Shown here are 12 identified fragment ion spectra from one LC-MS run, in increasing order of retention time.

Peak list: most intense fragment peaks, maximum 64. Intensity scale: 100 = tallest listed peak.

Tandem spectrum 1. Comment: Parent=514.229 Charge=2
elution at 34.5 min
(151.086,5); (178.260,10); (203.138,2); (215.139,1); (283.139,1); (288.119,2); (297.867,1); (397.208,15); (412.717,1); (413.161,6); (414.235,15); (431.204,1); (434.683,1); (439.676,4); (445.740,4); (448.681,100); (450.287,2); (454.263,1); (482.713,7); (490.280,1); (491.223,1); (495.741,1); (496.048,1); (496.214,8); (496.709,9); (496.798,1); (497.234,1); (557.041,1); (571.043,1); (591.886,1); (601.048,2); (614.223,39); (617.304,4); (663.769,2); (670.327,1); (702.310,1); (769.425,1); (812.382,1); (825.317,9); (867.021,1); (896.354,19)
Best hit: HVDDM(ox)PNAL
Confidence in the match: 0.90
Explained intensity: 73%; Protein: Hemoglobin subunit alpha (HBA1, P69905); Protein positions: 73-81; Order not fixed by the main ion series: H1-M5, P6-N7
Annotated peaks:
(151.086,5) none; (178.260,10) none; (203.138,2) y2; (215.139,1) none; (283.139,1) internal PNA; (288.119,2) none; (297.867,1) none; (397.208,15) y4-NH3; (412.717,1) none; (413.161,6) b7^2; (414.235,15) y4; (431.204,1) none; (434.683,1) none; (439.676,4) b8-H2O^2; (445.740,4) none; (448.681,100) b8^2; (450.287,2) none; (454.263,1) none; (482.713,7) none; (490.280,1) none; (491.223,1) none; (495.741,1) none; (496.048,1) none; (496.214,8) none; (496.709,9) none; (496.798,1) none; (497.234,1) none; (557.041,1) none; (571.043,1) none; (591.886,1) none; (601.048,2) none; (614.223,39) b5; (617.304,4) none; (663.769,2) none; (670.327,1) none; (702.310,1) none; (769.425,1) none; (812.382,1) none; (825.317,9) b7; (867.021,1) none; (896.354,19) b8

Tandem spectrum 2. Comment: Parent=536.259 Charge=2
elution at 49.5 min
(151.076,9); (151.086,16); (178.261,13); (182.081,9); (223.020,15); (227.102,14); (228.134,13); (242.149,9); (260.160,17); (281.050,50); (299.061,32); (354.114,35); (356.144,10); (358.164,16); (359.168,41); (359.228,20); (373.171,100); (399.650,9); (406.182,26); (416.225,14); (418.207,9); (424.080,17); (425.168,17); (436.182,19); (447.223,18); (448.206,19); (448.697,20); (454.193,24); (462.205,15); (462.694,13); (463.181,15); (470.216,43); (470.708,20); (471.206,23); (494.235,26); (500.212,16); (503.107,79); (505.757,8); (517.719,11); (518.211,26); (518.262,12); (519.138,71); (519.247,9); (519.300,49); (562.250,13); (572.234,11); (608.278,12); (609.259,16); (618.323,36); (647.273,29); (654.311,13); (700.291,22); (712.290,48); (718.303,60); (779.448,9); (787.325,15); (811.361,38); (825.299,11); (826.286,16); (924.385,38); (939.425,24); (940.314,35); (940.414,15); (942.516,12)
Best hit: FAAQTVGNTY
Confidence in the match: 0.90
Explained intensity: 7%; Protein: UBX domain-containing protein 4 (UBXN4, Q92575); Protein positions: 348-357; Order not fixed by the main ion series: F1-Q4, T5-V6, G7-T9
Annotated peaks:
(151.076,9) none; (151.086,16) none; (178.261,13) none; (182.081,9) y1; (223.020,15) none; (227.102,14) none; (228.134,13) none; (242.149,9) none; (260.160,17) none; (281.050,50) none; (299.061,32) none; (354.114,35) none; (356.144,10) none; (358.164,16) none; (359.168,41) none; (359.228,20) none; (373.171,100) none; (399.650,9) none; (406.182,26) none; (416.225,14) none; (418.207,9) b4; (424.080,17) none; (425.168,17) none; (436.182,19) y4-H2O; (447.223,18) none; (448.206,19) none; (448.697,20) none; (454.193,24) y4; (462.205,15) none; (462.694,13) none; (463.181,15) none; (470.216,43) none; (470.708,20) none; (471.206,23) none; (494.235,26) none; (500.212,16) none; (503.107,79) none; (505.757,8) none; (517.719,11) none; (518.211,26) none; (518.262,12) none; (519.138,71) none; (519.247,9) none; (519.300,49) none; (562.250,13) none; (572.234,11) none; (608.278,12) none; (609.259,16) none; (618.323,36) b6; (647.273,29) none; (654.311,13) y6; (700.291,22) none; (712.290,48) none; (718.303,60) none; (779.448,9) none; (787.325,15) none; (811.361,38) none; (825.299,11) none; (826.286,16) none; (924.385,38) none; (939.425,24) none; (940.314,35) none; (940.414,15) none; (942.516,12) none

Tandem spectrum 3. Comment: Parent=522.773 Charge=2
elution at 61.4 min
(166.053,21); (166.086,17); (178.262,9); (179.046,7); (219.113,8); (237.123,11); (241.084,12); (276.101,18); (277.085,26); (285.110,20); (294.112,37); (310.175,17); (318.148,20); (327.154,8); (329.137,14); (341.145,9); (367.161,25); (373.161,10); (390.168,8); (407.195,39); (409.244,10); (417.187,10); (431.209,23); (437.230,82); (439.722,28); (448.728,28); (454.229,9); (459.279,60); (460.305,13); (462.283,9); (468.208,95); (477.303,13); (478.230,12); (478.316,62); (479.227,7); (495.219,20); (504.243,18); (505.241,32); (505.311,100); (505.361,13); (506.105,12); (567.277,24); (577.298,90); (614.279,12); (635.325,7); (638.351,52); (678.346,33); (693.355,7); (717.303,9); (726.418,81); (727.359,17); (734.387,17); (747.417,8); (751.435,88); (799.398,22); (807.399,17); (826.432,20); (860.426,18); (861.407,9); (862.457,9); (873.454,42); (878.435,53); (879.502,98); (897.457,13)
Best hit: LPAGDALLQM(ox)
Confidence in the match: 0.90
Explained intensity: 18%; Protein: Elongation factor 2 (EEF2, P13639); Protein positions: 344-353; Order not fixed by the main ion series: L1-D5, A6-L7
Annotated peaks:
(166.053,21) y1; (166.086,17) none; (178.262,9) none; (179.046,7) none; (219.113,8) none; (237.123,11) none; (241.084,12) none; (276.101,18) y2-H2O; (277.085,26) y2-NH3; (285.110,20) none; (294.112,37) y2; (310.175,17) none; (318.148,20) none; (327.154,8) none; (329.137,14) none; (341.145,9) internal PAGD; (367.161,25) none; (373.161,10) none; (390.168,8) y3-NH3; (407.195,39) y3; (409.244,10) none; (417.187,10) none; (431.209,23) none; (437.230,82) none; (439.722,28) none; (448.728,28) none; (454.229,9) b5; (459.279,60) none; (460.305,13) none; (462.283,9) none; (468.208,95) none; (477.303,13) none; (478.230,12) none; (478.316,62) none; (479.227,7) none; (495.219,20) none; (504.243,18) none; (505.241,32) none; (505.311,100) none; (505.361,13) none; (506.105,12) none; (567.277,24) none; (577.298,90) none; (614.279,12) none; (635.325,7) none; (638.351,52) b7; (678.346,33) none; (693.355,7) none; (717.303,9) none; (726.418,81) none; (727.359,17) none; (734.387,17) none; (747.417,8) none; (751.435,88) b8; (799.398,22) none; (807.399,17) none; (826.432,20) none; (860.426,18) none; (861.407,9) none; (862.457,9) none; (873.454,42) none; (878.435,53) none; (879.502,98) none; (897.457,13) none
Probable co-eluting peptide: GLM(ox)GFIVYK (2+, m/z 522.28): 310.175 = y2 | 318.148 = b3 | 409.244 = y3 | 635.325 = b6 | 726.418 = y6 | 734.387 = b7 | 873.454 = y7 | 897.457 = b8

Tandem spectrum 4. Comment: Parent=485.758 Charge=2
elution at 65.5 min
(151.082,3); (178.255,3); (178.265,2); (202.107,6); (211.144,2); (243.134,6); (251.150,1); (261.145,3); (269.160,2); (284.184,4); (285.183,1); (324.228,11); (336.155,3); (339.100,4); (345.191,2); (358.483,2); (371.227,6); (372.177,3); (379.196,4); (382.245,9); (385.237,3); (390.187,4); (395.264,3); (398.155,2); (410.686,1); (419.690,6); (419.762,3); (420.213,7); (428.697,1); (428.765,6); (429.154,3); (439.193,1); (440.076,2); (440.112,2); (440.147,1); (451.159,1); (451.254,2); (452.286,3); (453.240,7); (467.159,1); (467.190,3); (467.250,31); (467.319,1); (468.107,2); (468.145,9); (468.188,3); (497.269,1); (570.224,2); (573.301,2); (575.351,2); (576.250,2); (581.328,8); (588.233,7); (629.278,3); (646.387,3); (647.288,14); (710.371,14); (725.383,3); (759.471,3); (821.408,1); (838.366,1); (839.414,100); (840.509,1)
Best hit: LPLAGEEEL
Confidence in the match: 0.99
Explained intensity: 50%; Protein: Zinc finger matrin-type protein 3 (ZMAT3, Q9HA38); Protein positions: 45-53; Order not fixed by the main ion series: L1-P2
Annotated peaks:
(151.082,3) none; (178.255,3) none; (178.265,2) none; (202.107,6) none; (211.144,2) b2; (243.134,6) y2-H2O; (251.150,1) none; (261.145,3) y2; (269.160,2) none; (284.184,4) none; (285.183,1) none; (324.228,11) b3; (336.155,3) none; (339.100,4) none; (345.191,2) none; (358.483,2) none; (371.227,6) none; (372.177,3) y3-H2O; (379.196,4) none; (382.245,9) none; (385.237,3) none; (390.187,4) y3; (395.264,3) b4; (398.155,2) none; (410.686,1) none; (419.690,6) none; (419.762,3) none; (420.213,7) none; (428.697,1) none; (428.765,6) none; (429.154,3) none; (439.193,1) none; (440.076,2) none; (440.112,2) none; (440.147,1) none; (451.159,1) none; (451.254,2) none; (452.286,3) b5; (453.240,7) none; (467.159,1) none; (467.190,3) none; (467.250,31) none; (467.319,1) none; (468.107,2) none; (468.145,9) none; (468.188,3) none; (497.269,1) none; (570.224,2) none; (573.301,2) none; (575.351,2) none; (576.250,2) y5; (581.328,8) b6; (588.233,7) none; (629.278,3) y6-H2O; (646.387,3) none; (647.288,14) y6; (710.371,14) b7; (725.383,3) none; (759.471,3) none; (821.408,1) b8-H2O; (838.366,1) none; (839.414,100) b8; (840.509,1) none

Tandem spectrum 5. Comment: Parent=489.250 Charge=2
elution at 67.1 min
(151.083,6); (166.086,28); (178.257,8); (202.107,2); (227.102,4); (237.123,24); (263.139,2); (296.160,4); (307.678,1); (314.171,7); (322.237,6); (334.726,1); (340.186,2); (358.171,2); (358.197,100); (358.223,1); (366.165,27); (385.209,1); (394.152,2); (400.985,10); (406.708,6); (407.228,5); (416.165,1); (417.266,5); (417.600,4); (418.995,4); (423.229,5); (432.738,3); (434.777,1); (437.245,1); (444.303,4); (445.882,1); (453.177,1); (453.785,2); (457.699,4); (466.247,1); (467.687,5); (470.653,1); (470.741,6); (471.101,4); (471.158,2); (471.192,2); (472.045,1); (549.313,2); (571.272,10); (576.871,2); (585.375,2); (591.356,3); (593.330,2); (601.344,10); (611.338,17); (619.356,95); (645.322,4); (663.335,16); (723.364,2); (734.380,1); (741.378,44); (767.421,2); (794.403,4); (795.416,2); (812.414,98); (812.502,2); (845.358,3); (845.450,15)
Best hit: LPSSGEGLAF
Confidence in the match: 0.90
Explained intensity: 33%; Protein: Heme oxygenase 1 (HMOX1, P09601); Protein positions: 157-166; Order not fixed by the main ion series: L1-S4, G5-E6, G7-L8
Annotated peaks:
(151.083,6) none; (166.086,28) y1; (178.257,8) none; (202.107,2) none; (227.102,4) none; (237.123,24) y2; (263.139,2) none; (296.160,4) none; (307.678,1) none; (314.171,7) none; (322.237,6) none; (334.726,1) none; (340.186,2) none; (358.171,2) none; (358.197,100) none; (358.223,1) none; (366.165,27) none; (385.209,1) b4; (394.152,2) none; (400.985,10) none; (406.708,6) none; (407.228,5) y4; (416.165,1) none; (417.266,5) none; (417.600,4) none; (418.995,4) none; (423.229,5) none; (432.738,3) none; (434.777,1) none; (437.245,1) none; (444.303,4) none; (445.882,1) none; (453.177,1) none; (453.785,2) none; (457.699,4) none; (466.247,1) none; (467.687,5) none; (470.653,1) none; (470.741,6) none; (471.101,4) none; (471.158,2) none; (471.192,2) none; (472.045,1) none; (549.313,2) none; (571.272,10) b6; (576.871,2) none; (585.375,2) none; (591.356,3) none; (593.330,2) none; (601.344,10) none; (611.338,17) none; (619.356,95) none; (645.322,4) none; (663.335,16) none; (723.364,2) b8-H2O; (734.380,1) none; (741.378,44) b8; (767.421,2) none; (794.403,4) b9-H2O; (795.416,2) none; (812.414,98) b9; (812.502,2) none; (845.358,3) none; (845.450,15) none

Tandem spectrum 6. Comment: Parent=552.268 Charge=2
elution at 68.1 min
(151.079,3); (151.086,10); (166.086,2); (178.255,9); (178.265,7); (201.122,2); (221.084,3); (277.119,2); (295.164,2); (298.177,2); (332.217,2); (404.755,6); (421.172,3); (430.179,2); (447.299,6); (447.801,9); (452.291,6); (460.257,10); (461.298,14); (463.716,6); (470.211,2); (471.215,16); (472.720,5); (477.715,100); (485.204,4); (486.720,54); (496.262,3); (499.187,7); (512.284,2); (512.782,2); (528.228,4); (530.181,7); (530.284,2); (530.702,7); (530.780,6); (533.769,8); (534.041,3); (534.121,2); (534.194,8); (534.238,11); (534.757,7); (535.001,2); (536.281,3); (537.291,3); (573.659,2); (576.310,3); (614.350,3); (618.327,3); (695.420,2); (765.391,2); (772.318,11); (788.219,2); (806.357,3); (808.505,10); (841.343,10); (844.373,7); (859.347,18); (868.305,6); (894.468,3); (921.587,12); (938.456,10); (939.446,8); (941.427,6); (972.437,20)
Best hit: TPVDDPM(ox)SLL
Confidence in the match: 0.90
Explained intensity: 14%; Protein: DNA-binding protein inhibitor ID-2 (ID2, Q02363); Protein positions: 27-36; Order not fixed by the main ion series: T1-V3, P6-M7
Annotated peaks:
(151.079,3) none; (151.086,10) none; (166.086,2) none; (178.255,9) none; (178.265,7) none; (201.122,2) none; (221.084,3) none; (277.119,2) none; (295.164,2) none; (298.177,2) b3; (332.217,2) y3; (404.755,6) none; (421.172,3) none; (430.179,2) none; (447.299,6) none; (447.801,9) none; (452.291,6) none; (460.257,10) none; (461.298,14) none; (463.716,6) none; (470.211,2) none; (471.215,16) none; (472.720,5) none; (477.715,100) none; (485.204,4) none; (486.720,54) none; (496.262,3) none; (499.187,7) none; (512.284,2) none; (512.782,2) none; (528.228,4) b5; (530.181,7) none; (530.284,2) none; (530.702,7) none; (530.780,6) none; (533.769,8) none; (534.041,3) none; (534.121,2) none; (534.194,8) none; (534.238,11) none; (534.757,7) none; (535.001,2) none; (536.281,3) none; (537.291,3) none; (573.659,2) none; (576.310,3) y5; (614.350,3) none; (618.327,3) none; (695.420,2) none; (765.391,2) none; (772.318,11) b7; (788.219,2) none; (806.357,3) y7; (808.505,10) none; (841.343,10) b8-H2O; (844.373,7) none; (859.347,18) b8; (868.305,6) none; (894.468,3) none; (921.587,12) none; (938.456,10) none; (939.446,8) none; (941.427,6) none; (972.437,20) b9

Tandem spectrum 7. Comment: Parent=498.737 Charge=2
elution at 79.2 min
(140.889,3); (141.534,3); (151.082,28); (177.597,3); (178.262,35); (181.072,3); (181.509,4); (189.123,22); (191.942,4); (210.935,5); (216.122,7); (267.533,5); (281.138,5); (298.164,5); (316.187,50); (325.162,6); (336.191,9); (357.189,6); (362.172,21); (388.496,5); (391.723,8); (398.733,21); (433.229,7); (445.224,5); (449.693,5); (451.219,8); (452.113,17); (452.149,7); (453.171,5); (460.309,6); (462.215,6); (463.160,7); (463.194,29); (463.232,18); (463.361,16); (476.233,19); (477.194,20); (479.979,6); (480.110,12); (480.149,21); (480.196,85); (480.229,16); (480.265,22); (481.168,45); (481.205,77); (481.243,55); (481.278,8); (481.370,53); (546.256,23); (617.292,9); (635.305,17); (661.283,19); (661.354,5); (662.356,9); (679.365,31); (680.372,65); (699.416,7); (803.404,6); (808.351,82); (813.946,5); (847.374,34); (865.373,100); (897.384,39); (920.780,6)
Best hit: YPTPSDFGL
Confidence in the match: 0.99
Explained intensity: 24%; Protein: Immediate early response gene 5-like protein (IER5L, Q5T953); Protein positions: 240-248; Order not fixed by the main ion series: Y1-T3, P4-S5
Annotated peaks:
(140.889,3) none; (141.534,3) none; (151.082,28) none; (177.597,3) none; (178.262,35) none; (181.072,3) none; (181.509,4) none; (189.123,22) y2; (191.942,4) none; (210.935,5) none; (216.122,7) none; (267.533,5) none; (281.138,5) none; (298.164,5) none; (316.187,50) none; (325.162,6) none; (336.191,9) y3; (357.189,6) none; (362.172,21) b3; (388.496,5) none; (391.723,8) none; (398.733,21) none; (433.229,7) none; (445.224,5) none; (449.693,5) none; (451.219,8) y4; (452.113,17) none; (452.149,7) none; (453.171,5) none; (460.309,6) none; (462.215,6) none; (463.160,7) none; (463.194,29) none; (463.232,18) none; (463.361,16) none; (476.233,19) none; (477.194,20) none; (479.979,6) none; (480.110,12) none; (480.149,21) none; (480.196,85) none; (480.229,16) none; (480.265,22) none; (481.168,45) none; (481.205,77) none; (481.243,55) none; (481.278,8) none; (481.370,53) none; (546.256,23) b5; (617.292,9) y6-H2O; (635.305,17) y6; (661.283,19) b6; (661.354,5) none; (662.356,9) none; (679.365,31) none; (680.372,65) none; (699.416,7) none; (803.404,6) none; (808.351,82) b7; (813.946,5) none; (847.374,34) none; (865.373,100) b8; (897.384,39) none; (920.780,6) none

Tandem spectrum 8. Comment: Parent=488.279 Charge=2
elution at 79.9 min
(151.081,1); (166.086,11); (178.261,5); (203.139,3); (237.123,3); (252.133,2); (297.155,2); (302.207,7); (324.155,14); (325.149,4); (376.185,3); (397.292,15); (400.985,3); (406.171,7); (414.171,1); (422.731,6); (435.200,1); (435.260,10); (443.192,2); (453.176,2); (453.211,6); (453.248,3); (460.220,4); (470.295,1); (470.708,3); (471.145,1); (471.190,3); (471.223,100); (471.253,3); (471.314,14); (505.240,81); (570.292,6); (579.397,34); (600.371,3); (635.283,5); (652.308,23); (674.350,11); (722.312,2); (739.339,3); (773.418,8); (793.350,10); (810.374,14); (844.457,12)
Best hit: FVELGQVAL
Confidence in the match: 0.90
Explained intensity: 10%; Protein: Nicastrin (NCSTN, Q92542); Protein positions: 362-370; Order not fixed by the main ion series: F1-E3, L4-Q6
Annotated peaks:
(151.081,1) none; (166.086,11) none; (178.261,5) none; (203.139,3) y2; (237.123,3) none; (252.133,2) none; (297.155,2) none; (302.207,7) y3; (324.155,14) none; (325.149,4) none; (376.185,3) b3; (397.292,15) none; (400.985,3) none; (406.171,7) none; (414.171,1) none; (422.731,6) none; (435.200,1) none; (435.260,10) none; (443.192,2) none; (453.176,2) none; (453.211,6) none; (453.248,3) none; (460.220,4) none; (470.295,1) none; (470.708,3) none; (471.145,1) none; (471.190,3) none; (471.223,100) none; (471.253,3) none; (471.314,14) none; (505.240,81) none; (570.292,6) none; (579.397,34) none; (600.371,3) y6; (635.283,5) none; (652.308,23) none; (674.350,11) b6; (722.312,2) none; (739.339,3) none; (773.418,8) b7; (793.350,10) none; (810.374,14) none; (844.457,12) b8
Probable co-eluting peptide: AYGNVFSAF (2+, m/z 488.23): 166.086 = y1 | 237.123 = y2 | 324.155 = y3 | 406.171 = b4 | 471.223 = y4 | 505.240 = b5 | 570.292 = y5 | 652.308 = b6 | 739.339 = b7 | 810.374 = b8

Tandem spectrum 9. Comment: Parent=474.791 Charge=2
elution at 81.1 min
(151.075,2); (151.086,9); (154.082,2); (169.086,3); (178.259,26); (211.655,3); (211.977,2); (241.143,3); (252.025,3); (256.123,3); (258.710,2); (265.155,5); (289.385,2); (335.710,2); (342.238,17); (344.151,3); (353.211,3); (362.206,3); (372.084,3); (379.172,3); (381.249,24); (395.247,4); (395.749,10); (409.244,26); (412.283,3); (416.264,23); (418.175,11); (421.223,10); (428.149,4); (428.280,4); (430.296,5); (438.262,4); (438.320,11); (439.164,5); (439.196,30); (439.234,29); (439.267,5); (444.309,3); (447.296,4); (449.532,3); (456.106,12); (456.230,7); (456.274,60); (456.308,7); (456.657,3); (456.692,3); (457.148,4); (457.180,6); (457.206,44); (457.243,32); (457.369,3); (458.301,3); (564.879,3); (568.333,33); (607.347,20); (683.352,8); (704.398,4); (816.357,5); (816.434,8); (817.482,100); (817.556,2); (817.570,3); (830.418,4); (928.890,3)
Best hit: APVLPEPIL
Confidence in the match: 0.98
Explained intensity: 30%; Protein: Probable E3 ubiquitin-protein ligase HECTD2 (HECTD2, Q5U5R9); Protein positions: 117-125; Order not fixed by the main ion series: A1-L4, P5-E6
Annotated peaks:
(151.075,2) none; (151.086,9) b2-H2O; (154.082,2) none; (169.086,3) none; (178.259,26) none; (211.655,3) none; (211.977,2) none; (241.143,3) none; (252.025,3) none; (256.123,3) none; (258.710,2) none; (265.155,5) none; (289.385,2) none; (335.710,2) none; (342.238,17) y3; (344.151,3) none; (353.211,3) none; (362.206,3) none; (372.084,3) none; (379.172,3) none; (381.249,24) b4; (395.247,4) none; (395.749,10) none; (409.244,26) none; (412.283,3) none; (416.264,23) none; (418.175,11) none; (421.223,10) none; (428.149,4) none; (428.280,4) none; (430.296,5) none; (438.262,4) none; (438.320,11) none; (439.164,5) none; (439.196,30) none; (439.234,29) none; (439.267,5) none; (444.309,3) none; (447.296,4) none; (449.532,3) none; (456.106,12) none; (456.230,7) none; (456.274,60) none; (456.308,7) none; (456.657,3) none; (456.692,3) none; (457.148,4) none; (457.180,6) none; (457.206,44) none; (457.243,32) none; (457.369,3) none; (458.301,3) none; (564.879,3) none; (568.333,33) y5; (607.347,20) b6; (683.352,8) none; (704.398,4) b7; (816.357,5) none; (816.434,8) none; (817.482,100) b8; (817.556,2) none; (817.570,3) none; (830.418,4) none; (928.890,3) none

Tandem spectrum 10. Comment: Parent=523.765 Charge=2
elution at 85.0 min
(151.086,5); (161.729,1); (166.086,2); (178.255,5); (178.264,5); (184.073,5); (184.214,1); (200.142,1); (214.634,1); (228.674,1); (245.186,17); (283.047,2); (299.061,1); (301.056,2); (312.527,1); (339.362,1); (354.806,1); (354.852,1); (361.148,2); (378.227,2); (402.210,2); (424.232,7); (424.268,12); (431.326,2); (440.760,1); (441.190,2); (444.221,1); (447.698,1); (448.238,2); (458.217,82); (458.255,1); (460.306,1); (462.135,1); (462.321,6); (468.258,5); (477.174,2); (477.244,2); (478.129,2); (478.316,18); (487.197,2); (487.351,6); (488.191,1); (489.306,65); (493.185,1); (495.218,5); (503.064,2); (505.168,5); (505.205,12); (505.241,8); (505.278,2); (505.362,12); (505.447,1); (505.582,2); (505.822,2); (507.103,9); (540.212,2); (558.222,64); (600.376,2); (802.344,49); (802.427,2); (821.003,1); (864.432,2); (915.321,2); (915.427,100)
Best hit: M(ox)PDPTPFLL
Confidence in the match: 0.98
Explained intensity: 53%; Protein: Coiled-coil domain-containing protein 92 (CCDC92, Q53HC0); Protein positions: 240-248; Order not fixed by the main ion series: M1-P2, D3-T5, P6-F7
Annotated peaks:
(151.086,5) none; (161.729,1) none; (166.086,2) none; (178.255,5) none; (178.264,5) none; (184.073,5) none; (184.214,1) none; (200.142,1) none; (214.634,1) none; (228.674,1) none; (245.186,17) y2; (283.047,2) none; (299.061,1) none; (301.056,2) none; (312.527,1) none; (339.362,1) none; (354.806,1) none; (354.852,1) none; (361.148,2) none; (378.227,2) none; (402.210,2) none; (424.232,7) none; (424.268,12) none; (431.326,2) none; (440.760,1) none; (441.190,2) none; (444.221,1) none; (447.698,1) none; (448.238,2) none; (458.217,82) none; (458.255,1) none; (460.306,1) none; (462.135,1) none; (462.321,6) none; (468.258,5) none; (477.174,2) none; (477.244,2) none; (478.129,2) none; (478.316,18) none; (487.197,2) none; (487.351,6) none; (488.191,1) none; (489.306,65) y4; (493.185,1) none; (495.218,5) none; (503.064,2) none; (505.168,5) none; (505.205,12) none; (505.241,8) none; (505.278,2) none; (505.362,12) none; (505.447,1) none; (505.582,2) none; (505.822,2) none; (507.103,9) none; (540.212,2) b5-H2O; (558.222,64) b5; (600.376,2) none; (802.344,49) b7; (802.427,2) y7; (821.003,1) none; (864.432,2) none; (915.321,2) none; (915.427,100) b8

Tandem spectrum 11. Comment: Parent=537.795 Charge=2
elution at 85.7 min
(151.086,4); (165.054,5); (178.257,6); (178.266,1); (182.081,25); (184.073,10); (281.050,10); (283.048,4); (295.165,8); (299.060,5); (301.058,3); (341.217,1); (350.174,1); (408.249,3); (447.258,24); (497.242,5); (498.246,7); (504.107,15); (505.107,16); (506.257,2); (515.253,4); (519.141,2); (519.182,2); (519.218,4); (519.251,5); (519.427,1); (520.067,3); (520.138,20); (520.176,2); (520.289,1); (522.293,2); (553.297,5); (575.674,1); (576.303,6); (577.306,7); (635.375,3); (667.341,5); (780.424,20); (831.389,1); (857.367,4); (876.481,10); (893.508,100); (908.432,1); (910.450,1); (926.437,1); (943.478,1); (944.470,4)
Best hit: DPVQLNLLY
Confidence in the match: 0.99
Explained intensity: 49%; Order not fixed by the main ion series: D1-Q4
Annotated peaks:
(151.086,4) none; (165.054,5) none; (178.257,6) none; (178.266,1) none; (182.081,25) y1; (184.073,10) none; (281.050,10) none; (283.048,4) none; (295.165,8) y2; (299.060,5) none; (301.058,3) none; (341.217,1) internal VQL; (350.174,1) none; (408.249,3) y3; (447.258,24) none; (497.242,5) none; (498.246,7) none; (504.107,15) none; (505.107,16) none; (506.257,2) none; (515.253,4) none; (519.141,2) none; (519.182,2) none; (519.218,4) none; (519.251,5) none; (519.427,1) none; (520.067,3) none; (520.138,20) none; (520.176,2) none; (520.289,1) none; (522.293,2) y4; (553.297,5) b5; (575.674,1) none; (576.303,6) none; (577.306,7) none; (635.375,3) y5; (667.341,5) b6; (780.424,20) b7; (831.389,1) none; (857.367,4) none; (876.481,10) b8-NH3; (893.508,100) b8; (908.432,1) none; (910.450,1) none; (926.437,1) none; (943.478,1) none; (944.470,4) none

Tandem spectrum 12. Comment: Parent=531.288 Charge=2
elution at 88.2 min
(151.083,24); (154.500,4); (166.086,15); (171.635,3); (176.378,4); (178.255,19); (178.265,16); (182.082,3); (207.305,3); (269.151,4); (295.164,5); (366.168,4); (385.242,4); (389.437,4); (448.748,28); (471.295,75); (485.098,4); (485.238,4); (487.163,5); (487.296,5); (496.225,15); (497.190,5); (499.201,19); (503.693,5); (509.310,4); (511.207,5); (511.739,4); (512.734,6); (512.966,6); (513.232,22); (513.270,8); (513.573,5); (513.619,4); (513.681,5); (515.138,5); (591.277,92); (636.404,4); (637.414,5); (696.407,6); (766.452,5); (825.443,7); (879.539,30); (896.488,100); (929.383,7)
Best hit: FPLIPQEAF
Confidence in the match: 0.99
Explained intensity: 49%; Protein: Cap-specific mRNA (nucleoside-2'-O-)-methyltransferase 2 (CMTR2, Q8IYT2); Protein positions: 125-133; Order not fixed by the main ion series: F1-I4, P5-Q6
Annotated peaks:
(151.083,24) none; (154.500,4) none; (166.086,15) y1; (171.635,3) none; (176.378,4) none; (178.255,19) none; (178.265,16) none; (182.082,3) none; (207.305,3) none; (269.151,4) none; (295.164,5) none; (366.168,4) y3; (385.242,4) none; (389.437,4) none; (448.748,28) none; (471.295,75) b4; (485.098,4) none; (485.238,4) none; (487.163,5) none; (487.296,5) none; (496.225,15) none; (497.190,5) none; (499.201,19) none; (503.693,5) none; (509.310,4) none; (511.207,5) none; (511.739,4) none; (512.734,6) none; (512.966,6) none; (513.232,22) none; (513.270,8) none; (513.573,5) none; (513.619,4) none; (513.681,5) none; (515.138,5) none; (591.277,92) y5; (636.404,4) none; (637.414,5) none; (696.407,6) b6; (766.452,5) none; (825.443,7) b7; (879.539,30) none; (896.488,100) b8; (929.383,7) none

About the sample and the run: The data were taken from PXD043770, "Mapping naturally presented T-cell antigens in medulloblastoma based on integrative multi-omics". The sample material stems from Homo sapiens. Experimental condition: material: brain tumor tissue; clinical group: medulloblastoma; extract: HLA class I immunoprecipitation (W6/32). Digestion protocol: none (no protease). The instrument in this experiment was Orbitrap Fusion Lumos; ions were fragmented by CID.